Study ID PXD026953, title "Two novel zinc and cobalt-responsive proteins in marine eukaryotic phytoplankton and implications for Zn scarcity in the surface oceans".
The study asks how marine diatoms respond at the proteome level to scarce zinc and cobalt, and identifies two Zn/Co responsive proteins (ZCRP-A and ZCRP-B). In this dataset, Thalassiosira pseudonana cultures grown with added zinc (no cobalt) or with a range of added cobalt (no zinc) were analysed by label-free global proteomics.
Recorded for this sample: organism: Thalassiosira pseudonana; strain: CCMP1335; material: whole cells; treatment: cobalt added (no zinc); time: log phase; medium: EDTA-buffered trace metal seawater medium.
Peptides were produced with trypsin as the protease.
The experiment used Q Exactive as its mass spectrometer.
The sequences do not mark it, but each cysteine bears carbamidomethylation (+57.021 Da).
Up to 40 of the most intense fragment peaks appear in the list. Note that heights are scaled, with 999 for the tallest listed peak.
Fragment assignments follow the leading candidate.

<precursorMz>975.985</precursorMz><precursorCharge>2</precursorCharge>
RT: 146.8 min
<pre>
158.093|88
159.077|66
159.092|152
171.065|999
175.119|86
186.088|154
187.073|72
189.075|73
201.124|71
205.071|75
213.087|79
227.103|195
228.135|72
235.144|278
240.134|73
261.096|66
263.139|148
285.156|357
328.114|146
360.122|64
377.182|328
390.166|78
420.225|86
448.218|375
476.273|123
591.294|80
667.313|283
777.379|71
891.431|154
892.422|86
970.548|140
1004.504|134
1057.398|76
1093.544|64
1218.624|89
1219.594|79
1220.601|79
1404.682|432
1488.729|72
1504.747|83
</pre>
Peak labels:
imm. W 159.092
a2+ 235.144
b2+ 263.139
int. VNA 285.156
b3+ 377.182
a4+ 420.225
b4+ 448.218
y4+ 476.273
y5+ 591.294
y6+ 777.379
y7+ 891.431
y8+ 1004.504
y11+ 1404.682
Candidate sequences: {"YVNAVWDVINWDTVEK": "very high"}
Elemental formula: C91H131N21O27
Calculated monoisotopic mass: 1949.9523 Da
Explained intensity: 44%
From protein: Superoxide dismutase (THAPSDRAFT_40713, B8C2J5)
Peptide ends: one end was not made by the enzyme
Stretches of unproven order: Y1-V2, W6-V8, T13-K16